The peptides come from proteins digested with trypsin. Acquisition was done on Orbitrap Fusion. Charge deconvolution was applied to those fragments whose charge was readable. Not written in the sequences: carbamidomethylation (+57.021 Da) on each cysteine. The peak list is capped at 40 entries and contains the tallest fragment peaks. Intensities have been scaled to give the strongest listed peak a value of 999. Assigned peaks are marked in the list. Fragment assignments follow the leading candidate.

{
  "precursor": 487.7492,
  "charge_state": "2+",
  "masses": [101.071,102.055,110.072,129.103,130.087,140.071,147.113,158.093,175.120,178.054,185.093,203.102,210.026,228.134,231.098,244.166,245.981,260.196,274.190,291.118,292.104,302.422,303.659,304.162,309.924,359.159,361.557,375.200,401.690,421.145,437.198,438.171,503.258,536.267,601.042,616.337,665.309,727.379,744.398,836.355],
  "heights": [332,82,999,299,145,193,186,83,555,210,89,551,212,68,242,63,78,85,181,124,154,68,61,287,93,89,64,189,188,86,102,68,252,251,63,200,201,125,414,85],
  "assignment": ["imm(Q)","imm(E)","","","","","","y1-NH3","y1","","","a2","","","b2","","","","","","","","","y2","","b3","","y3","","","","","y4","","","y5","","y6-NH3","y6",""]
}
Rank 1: TEQLQAER (0.99)
Precursor error: +1.0 ppm; Matched intensity: 44%; Bonds covered: 6 of 7; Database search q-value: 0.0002